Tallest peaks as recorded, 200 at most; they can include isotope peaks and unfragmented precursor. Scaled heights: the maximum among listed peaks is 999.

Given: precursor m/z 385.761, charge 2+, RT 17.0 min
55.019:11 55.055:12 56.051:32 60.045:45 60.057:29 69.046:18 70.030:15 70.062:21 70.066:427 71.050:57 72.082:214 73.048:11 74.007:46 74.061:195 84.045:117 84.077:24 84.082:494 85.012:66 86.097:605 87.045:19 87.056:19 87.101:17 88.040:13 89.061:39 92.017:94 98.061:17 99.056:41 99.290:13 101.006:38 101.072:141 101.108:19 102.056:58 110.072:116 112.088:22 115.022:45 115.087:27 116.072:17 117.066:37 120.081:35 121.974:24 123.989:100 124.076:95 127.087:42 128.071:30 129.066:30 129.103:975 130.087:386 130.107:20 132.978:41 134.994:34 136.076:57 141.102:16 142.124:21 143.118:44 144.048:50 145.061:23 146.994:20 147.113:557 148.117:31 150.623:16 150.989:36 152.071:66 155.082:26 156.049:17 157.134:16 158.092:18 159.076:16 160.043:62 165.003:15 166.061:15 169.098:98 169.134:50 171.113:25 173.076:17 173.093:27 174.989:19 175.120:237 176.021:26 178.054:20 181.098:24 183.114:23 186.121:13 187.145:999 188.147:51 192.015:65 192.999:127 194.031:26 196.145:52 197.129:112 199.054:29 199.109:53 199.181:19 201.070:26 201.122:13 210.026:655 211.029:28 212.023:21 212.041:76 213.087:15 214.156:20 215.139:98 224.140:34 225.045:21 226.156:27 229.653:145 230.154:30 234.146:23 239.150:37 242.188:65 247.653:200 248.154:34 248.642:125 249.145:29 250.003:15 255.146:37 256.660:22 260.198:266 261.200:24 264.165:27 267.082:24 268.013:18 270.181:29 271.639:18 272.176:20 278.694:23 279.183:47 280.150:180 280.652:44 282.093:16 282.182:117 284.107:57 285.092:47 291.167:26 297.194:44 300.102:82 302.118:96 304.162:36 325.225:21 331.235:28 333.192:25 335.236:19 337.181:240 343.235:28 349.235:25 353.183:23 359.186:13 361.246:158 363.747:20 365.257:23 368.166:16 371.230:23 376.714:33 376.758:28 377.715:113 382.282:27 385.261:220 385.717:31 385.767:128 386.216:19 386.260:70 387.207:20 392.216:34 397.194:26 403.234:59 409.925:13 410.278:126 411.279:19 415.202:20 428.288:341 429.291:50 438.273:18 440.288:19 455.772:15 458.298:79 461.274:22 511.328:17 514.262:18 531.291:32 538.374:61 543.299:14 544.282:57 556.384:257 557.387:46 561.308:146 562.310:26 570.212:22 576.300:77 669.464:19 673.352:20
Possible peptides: {"TIKPALK": "confident"}
Theoretical neutral mass: 769.5062 Da | Share of listed intensity explained: 48% | Cleavages seen: 6 of 6 | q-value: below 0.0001 | Protein: ATP-dependent RNA helicase (FUG_LOCUS89374, A0A4E9DTW5) | Residues: 435-441 | Taxon: Gibberella zeae | Observed mass: 769.507 Da
Identified fragments:
147.113	y1
260.198	y2
331.235	y3
428.288	y4
556.384	y5
278.694	y5++
669.464	y6
335.236	y6++
215.139	b2
343.235	b3
440.288	b4
511.328	b5
129.103	y1-H2O
130.087	y1-NH3
242.188	y2-H2O
410.278	y4-H2O
270.181	y5-NH3++
197.129	b2-H2O
325.225	b3-H2O
247.653	b5-NH3++
74.061	a1
187.145	a2
376.758	prec-H2O++
282.182	internal PAL
297.194	internal KPA
70.066	immonium P
84.082	immonium K-NH3
86.097	immonium L/I
101.108	immonium K
87.101	immonium L/I isotope
130.107	y1-H2O isotope
148.117	y1 isotope
188.147	a2 isotope
248.154	b5-NH3++ isotope
261.200	y2 isotope
411.279	y4-H2O isotope
429.291	y4 isotope
557.387	y5 isotope

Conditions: Sample source (organism): Fusarium graminearum. Sample details: extract: stress granule-enriched fraction. The peptides result from digestion with trypsin. The instrument in this experiment was Q Exactive.